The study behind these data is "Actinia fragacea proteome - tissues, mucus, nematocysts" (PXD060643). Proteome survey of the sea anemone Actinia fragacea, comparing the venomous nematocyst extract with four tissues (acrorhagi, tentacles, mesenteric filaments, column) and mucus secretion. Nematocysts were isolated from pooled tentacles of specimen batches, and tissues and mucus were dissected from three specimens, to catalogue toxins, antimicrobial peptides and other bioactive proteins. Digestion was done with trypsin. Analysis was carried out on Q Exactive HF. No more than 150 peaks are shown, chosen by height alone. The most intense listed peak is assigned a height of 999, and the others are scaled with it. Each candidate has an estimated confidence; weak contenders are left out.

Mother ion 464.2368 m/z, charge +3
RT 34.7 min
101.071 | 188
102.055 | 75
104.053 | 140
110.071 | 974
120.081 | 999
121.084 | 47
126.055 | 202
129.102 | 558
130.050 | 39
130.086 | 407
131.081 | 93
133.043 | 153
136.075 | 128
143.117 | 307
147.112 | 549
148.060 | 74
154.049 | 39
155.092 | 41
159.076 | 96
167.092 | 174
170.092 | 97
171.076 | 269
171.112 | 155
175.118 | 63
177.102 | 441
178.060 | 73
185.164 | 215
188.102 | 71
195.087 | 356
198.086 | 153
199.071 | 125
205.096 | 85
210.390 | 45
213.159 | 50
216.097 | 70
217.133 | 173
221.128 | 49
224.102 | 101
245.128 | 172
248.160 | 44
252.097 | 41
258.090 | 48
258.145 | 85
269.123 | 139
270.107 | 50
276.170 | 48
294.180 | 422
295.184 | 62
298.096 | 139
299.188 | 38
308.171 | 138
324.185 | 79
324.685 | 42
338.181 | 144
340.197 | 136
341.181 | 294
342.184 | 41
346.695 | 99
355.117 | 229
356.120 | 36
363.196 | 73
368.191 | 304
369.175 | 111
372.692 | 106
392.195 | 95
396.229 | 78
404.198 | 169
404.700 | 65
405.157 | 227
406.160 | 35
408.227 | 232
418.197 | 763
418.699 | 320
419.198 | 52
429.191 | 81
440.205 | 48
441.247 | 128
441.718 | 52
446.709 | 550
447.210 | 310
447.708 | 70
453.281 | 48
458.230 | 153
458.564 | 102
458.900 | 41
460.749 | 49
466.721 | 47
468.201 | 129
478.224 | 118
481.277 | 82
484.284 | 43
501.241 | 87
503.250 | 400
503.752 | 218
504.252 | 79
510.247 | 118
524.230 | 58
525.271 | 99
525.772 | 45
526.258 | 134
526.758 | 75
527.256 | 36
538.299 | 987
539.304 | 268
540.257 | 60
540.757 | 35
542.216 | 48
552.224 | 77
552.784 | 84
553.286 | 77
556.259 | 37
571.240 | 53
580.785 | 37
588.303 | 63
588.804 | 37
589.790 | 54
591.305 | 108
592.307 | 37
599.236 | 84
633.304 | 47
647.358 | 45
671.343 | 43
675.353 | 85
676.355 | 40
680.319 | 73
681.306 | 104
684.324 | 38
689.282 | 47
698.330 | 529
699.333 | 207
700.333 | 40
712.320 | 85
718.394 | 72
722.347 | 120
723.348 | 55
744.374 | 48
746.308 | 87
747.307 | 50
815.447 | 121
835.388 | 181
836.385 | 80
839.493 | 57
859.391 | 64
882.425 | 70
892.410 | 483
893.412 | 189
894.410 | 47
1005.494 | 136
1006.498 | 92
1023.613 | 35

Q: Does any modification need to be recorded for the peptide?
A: Yes. To be listed: carbamidomethylation on C8.

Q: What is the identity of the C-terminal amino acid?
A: Lysine, i.e. K.

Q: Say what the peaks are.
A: 101.071 a1 | 110.071 immonium H | 120.081 immonium F | 121.084 immonium F+i | 129.102 y1-H2O | 130.086 y1-NH3 | 131.081 internal SA-CO | 133.043 immonium C(cam) | 143.117 internal AV-CO | 147.112 y1 | 159.076 internal SA | 167.092 internal GH-CO | 171.112 internal AV | 185.164 internal VI-CO | 188.102 a2 | 195.087 internal GH | 198.086 b2-H2O | 199.071 b2-NH3 | 213.159 internal VI | 216.097 b2 | 217.133 internal PF-CO | 221.128 y3²⁺ | 245.128 internal PF | 258.090 internal C[Carbamidomethyl]P | 258.145 internal SAV | 269.123 b3-H2O | 270.107 b3-NH3 | 276.170 y2-H2O | 294.180 y2 | 295.184 y2+i | 298.096 internal HC[Carbamidomethyl] | 308.171 internal IGH | 338.181 b7-H2O²⁺ | 355.117 internal GHC[Carbamidomethyl] | 356.120 internal GHC[Carbamidomethyl]+i | 368.191 b4-H2O | 369.175 b4-NH3 | 392.195 internal PFF | 405.157 internal C[Carbamidomethyl]PF | 406.160 internal C[Carbamidomethyl]PF+i | 418.197 y6²⁺ | 418.699 y6²⁺+i | 419.198 y6²⁺+2i | 441.247 y3 | 446.709 y7²⁺ | 447.210 y7²⁺+i | 447.708 y7²⁺+2i | 458.230 precursor-H2O³⁺ | 458.564 precursor-H2O³⁺+i | 458.900 precursor-H2O³⁺+2i | 466.721 b9-H2O²⁺ | 468.201 internal IGHC[Carbamidomethyl] | 481.277 b5-H2O | 503.250 y8²⁺ | 503.752 y8²⁺+i | 504.252 y8²⁺+2i | 538.299 y4 | 539.304 y4+i | 540.257 b10-H2O²⁺ | 540.757 b10-H2O²⁺+i | 542.216 internal HC[Carbamidomethyl]PF | 552.224 internal C[Carbamidomethyl]PFF | 552.784 y9²⁺ | 553.286 y9²⁺+i | 588.303 y10²⁺ | 588.804 y10²⁺+i | 675.353 b7-H2O | 676.355 b7-H2O+i | 681.306 y5-NH3 | 698.330 y5 | 699.333 y5+i | 700.333 y5+2i | 835.388 y6 | 836.385 y6+i | 892.410 y7 | 893.412 y7+i | 894.410 y7+2i | 1005.494 y8 | 1006.498 y8+i

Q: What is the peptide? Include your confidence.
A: {"QSAVIGHC[Carbamidomethyl]PFFK": "99%"}

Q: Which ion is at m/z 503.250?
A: The peak at m/z 503.250 belongs to y8²⁺, i.e. the last 8 residues (IGHCPFFK), charge 2+.